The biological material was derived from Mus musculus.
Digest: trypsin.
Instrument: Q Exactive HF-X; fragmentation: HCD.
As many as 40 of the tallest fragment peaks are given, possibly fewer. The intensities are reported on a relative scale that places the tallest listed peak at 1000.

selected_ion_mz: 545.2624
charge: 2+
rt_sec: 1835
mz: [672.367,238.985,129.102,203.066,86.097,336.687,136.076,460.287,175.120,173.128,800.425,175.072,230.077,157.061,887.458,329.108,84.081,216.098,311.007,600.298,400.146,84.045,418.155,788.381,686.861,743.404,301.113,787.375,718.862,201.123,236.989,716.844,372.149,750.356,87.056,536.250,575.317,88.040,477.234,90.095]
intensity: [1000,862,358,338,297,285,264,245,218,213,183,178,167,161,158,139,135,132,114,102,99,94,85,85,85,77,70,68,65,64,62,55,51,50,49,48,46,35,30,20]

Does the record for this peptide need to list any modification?
No, none.

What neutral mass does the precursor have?
1088.510 Da, from (m/z − 1.00728) × 2.

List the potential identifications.
SDSGAPDLATR
Chance of being right: 99%

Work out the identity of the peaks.
175.12  y1 +R
460.29  y4 +LAT
575.32  y5 +D
672.37  y6 +P
336.69  y6^2
743.40  y7 +A
800.43  y8 +G
887.46  y9 +S
203.07  b2 +SD
418.16  b5 +SGA
329.11  b4-H2O
400.15  b5-H2O
175.07  a2
216.10  SGA internal
86.10  Imm-L/I
88.04  Imm-D